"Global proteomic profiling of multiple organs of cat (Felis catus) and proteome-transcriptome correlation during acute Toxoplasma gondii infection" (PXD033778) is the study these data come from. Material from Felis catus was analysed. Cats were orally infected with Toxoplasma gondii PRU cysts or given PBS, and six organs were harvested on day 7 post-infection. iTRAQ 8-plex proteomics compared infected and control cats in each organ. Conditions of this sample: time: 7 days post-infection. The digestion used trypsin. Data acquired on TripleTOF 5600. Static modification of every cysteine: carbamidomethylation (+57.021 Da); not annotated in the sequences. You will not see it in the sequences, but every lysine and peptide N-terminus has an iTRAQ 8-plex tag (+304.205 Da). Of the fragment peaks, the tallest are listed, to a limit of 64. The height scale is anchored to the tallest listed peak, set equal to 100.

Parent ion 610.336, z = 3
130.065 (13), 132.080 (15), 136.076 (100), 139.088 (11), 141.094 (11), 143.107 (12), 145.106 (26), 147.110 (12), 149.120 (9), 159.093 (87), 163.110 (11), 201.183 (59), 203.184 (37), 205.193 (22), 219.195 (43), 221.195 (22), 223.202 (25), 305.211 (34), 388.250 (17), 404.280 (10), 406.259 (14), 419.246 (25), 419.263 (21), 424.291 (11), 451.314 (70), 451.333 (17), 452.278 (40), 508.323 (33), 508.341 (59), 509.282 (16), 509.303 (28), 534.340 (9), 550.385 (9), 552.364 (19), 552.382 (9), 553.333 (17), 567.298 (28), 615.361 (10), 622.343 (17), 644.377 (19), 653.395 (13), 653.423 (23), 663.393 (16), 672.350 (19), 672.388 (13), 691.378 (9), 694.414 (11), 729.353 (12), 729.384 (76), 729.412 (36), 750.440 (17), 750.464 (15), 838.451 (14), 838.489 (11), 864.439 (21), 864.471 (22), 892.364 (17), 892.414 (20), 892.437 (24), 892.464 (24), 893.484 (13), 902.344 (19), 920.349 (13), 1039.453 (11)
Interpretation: FGYGYVSGWGK
Match confidence: 90%
Calculated monoisotopic mass: 1827.9769 Da
Backbone bonds with an ion: 8 of 10
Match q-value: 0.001
From protein: Coagulation factor IX (F9, Q6SA95)
Fragment assignments: 451.314 y1, 508.341 y2, 694.414 y3, 838.489 y5, 452.278 b1, 509.303 b2, 729.384 b4, 892.437 b5, 424.291 a1, 644.377 a3, 136.076 Imm-Y, 159.093 Imm-W, 305.211 tag ion